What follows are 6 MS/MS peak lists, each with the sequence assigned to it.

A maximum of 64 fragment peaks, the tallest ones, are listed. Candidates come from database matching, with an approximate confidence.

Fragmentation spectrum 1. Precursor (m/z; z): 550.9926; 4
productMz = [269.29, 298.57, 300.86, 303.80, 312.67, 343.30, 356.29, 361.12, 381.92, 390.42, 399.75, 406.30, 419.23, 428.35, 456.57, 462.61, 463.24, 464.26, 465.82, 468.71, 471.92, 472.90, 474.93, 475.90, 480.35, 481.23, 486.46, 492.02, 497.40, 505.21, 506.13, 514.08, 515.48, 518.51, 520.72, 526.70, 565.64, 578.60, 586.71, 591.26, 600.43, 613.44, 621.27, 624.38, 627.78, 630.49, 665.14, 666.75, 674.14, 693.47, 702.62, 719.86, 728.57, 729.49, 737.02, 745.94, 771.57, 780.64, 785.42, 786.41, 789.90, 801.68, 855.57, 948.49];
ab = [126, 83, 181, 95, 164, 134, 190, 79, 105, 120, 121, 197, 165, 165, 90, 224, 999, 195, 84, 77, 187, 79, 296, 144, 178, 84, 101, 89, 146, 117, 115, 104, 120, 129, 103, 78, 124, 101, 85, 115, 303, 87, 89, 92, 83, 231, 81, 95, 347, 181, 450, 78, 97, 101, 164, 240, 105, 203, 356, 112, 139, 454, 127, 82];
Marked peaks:
406.30  y4
463.24  y5
600.43  y6
300.86  y6++
785.42  y8
948.49  y9
474.93  y9++
630.49  y12++
674.14  y13++
702.62  y14++
468.71  y14+++
745.94  y15++
526.70  y16+++
343.30  b3
480.35  b4
269.29  b5++
624.38  b6
356.29  b7++
399.75  b8++
428.35  b9++
471.92  b10++
515.48  b11++
801.68  b16++
728.57  y7 or b15-H2O++
464.26  y5 isotope
786.41  y8 isotope
First choice: GERHGSSSGSSSHYGQHGSGSR
Match probability: 99%
Other possibilities: none close

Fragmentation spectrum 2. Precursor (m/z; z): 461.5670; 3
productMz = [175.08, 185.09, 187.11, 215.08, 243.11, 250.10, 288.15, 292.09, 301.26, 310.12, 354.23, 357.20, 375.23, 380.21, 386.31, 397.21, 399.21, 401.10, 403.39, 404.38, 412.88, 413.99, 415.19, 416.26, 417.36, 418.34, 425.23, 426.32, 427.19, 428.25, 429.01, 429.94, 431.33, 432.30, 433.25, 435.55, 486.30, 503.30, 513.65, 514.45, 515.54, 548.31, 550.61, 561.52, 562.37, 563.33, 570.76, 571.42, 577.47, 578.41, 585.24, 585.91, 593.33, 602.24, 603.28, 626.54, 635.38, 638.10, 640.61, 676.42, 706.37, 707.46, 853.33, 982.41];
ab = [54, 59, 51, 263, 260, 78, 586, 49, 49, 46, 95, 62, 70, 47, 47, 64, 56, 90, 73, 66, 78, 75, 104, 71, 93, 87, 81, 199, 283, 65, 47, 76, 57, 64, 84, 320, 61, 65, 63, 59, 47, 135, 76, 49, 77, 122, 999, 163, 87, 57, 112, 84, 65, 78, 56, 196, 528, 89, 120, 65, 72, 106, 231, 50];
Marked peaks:
175.08  y1
288.15  y2
403.39  y3
563.33  y4
676.42  y5
570.76  y9++
635.38  y10++
243.11  b2
357.20  b3
707.46  b6
354.23  b6++
548.31  b9++
626.54  y10-H2O++
215.08  a2
First choice: IENVNHLC(+57.02)DLR
Match probability: 99%
Other possibilities: none close

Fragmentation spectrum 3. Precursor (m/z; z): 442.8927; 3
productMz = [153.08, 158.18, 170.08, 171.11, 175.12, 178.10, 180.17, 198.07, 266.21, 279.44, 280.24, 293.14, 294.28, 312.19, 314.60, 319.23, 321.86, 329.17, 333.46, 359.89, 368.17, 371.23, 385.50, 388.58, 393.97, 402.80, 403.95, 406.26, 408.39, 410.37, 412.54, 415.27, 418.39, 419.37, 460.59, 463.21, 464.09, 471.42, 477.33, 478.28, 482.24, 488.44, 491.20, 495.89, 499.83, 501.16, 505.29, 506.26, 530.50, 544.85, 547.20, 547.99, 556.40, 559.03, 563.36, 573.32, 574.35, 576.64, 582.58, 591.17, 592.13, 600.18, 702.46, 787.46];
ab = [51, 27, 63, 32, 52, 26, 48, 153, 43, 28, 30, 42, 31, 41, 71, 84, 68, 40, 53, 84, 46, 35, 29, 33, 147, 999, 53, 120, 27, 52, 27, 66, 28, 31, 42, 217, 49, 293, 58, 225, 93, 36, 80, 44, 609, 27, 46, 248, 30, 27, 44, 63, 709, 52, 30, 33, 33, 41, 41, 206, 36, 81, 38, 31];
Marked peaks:
175.12  y1
319.23  y3
406.26  y4
463.21  y5
591.17  y6
402.80  y8++
471.42  y9++
499.83  y10++
556.40  y11++
600.18  y12++
329.17  b3
393.97  y8-H2O++
198.07  b2-H2O
506.26  b5-NH3
359.89  b7-H2O++
464.09  y5 isotope
592.13  y6 isotope
First choice: QSLGHGRQGSGSR
Match probability: 99%
Other possibilities: none close

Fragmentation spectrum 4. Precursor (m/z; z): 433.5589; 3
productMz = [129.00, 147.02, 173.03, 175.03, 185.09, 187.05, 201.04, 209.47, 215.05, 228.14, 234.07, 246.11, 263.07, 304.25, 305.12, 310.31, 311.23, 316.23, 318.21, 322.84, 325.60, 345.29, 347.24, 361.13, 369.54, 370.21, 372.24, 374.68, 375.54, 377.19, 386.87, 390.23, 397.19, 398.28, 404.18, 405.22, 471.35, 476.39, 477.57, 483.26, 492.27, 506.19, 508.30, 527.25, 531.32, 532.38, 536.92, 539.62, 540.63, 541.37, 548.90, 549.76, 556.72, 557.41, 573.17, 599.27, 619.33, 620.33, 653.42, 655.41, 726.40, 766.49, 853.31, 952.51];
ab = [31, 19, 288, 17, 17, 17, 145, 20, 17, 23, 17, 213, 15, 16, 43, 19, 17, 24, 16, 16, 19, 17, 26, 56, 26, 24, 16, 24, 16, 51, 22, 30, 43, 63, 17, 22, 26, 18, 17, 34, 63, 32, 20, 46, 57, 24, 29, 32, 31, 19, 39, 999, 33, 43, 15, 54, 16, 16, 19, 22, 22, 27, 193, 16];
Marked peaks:
246.11  y2
361.13  y3
508.30  y4
655.41  y5
726.40  y6
492.27  y8++
549.76  y9++
599.27  y10++
201.04  b2
316.23  b3
527.25  b9++
129.00  y1-H2O
228.14  y2-H2O
173.03  a2
First choice: TVDEKAFFDVK
Match probability: 99%
Other possibilities: none close

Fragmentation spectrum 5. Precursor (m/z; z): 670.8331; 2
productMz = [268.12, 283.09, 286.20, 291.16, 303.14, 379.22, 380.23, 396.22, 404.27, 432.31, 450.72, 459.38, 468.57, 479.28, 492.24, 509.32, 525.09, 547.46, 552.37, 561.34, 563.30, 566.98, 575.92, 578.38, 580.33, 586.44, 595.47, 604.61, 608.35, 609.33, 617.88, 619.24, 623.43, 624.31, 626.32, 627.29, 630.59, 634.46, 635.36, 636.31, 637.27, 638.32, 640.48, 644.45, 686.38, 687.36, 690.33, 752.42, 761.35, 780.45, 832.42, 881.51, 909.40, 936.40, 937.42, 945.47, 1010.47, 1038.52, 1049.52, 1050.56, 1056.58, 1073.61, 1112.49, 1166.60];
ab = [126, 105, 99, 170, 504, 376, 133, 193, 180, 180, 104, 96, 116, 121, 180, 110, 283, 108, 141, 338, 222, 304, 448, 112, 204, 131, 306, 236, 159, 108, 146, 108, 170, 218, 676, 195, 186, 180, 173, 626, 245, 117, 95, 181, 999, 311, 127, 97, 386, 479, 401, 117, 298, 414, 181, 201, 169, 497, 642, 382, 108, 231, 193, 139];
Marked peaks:
303.14  y2
432.31  y3
561.34  y4
690.33  y5
761.35  y6
832.42  y7
945.47  y8
1073.61  y9
268.12  b2
396.22  b3
509.32  b4
580.33  b5
780.45  b7
909.40  b8
1038.52  b9
1166.60  b10
286.20  y2-NH3
1056.58  y9-NH3
379.22  b3-NH3
492.24  b4-NH3
563.30  b5-NH3
634.46  b6-NH3
552.37  a5
623.43  a6
752.42  a7
881.51  a8
380.23  b3-NH3 isotope
First choice: (-17.03)-QRQLAAEEEQR
Match probability: 99%
Other possibilities: none close

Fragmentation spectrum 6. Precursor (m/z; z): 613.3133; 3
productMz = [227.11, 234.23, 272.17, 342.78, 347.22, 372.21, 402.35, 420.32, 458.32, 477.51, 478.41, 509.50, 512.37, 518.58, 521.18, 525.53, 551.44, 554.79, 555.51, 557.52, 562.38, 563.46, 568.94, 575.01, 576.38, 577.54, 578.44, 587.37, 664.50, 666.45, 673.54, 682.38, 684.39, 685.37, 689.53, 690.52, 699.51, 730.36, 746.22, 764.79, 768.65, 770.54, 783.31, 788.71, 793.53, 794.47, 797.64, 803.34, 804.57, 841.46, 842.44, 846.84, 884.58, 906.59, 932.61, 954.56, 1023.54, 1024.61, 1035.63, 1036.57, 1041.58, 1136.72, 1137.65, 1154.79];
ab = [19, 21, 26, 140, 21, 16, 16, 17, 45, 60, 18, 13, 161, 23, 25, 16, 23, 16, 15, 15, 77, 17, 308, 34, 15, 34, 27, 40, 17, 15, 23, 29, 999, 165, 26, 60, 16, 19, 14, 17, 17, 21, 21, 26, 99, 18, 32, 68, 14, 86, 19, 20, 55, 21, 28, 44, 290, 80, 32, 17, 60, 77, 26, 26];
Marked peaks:
272.17  y2
458.32  y4
587.37  y5
684.39  y6
342.78  y6++
884.58  y8
841.46  b10
954.56  b11
1041.58  b12
1154.79  b13
1023.54  b12-H2O
512.37  b12-H2O++
1136.72  b13-H2O
568.94  b13-H2O++
685.37  y6 isotope
842.44  b10 isotope
1024.61  b12-H2O isotope
1137.65  b13-H2O isotope
First choice: AGLGEEAAAALSIPEDAPR
Match probability: 99%
Other possibilities: none close

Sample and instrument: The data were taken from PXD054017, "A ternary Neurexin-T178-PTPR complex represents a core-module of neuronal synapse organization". Species in the dataset: Mus musculus and Rattus norvegicus. Experimental condition: material: brain membrane fraction; treatment: affinity purification with anti-NRX1-3; method: Orbitrap Elite, CID top10. Proteins were proteolysed with trypsin. MS2 resolution: low (0.5 m/z tolerance).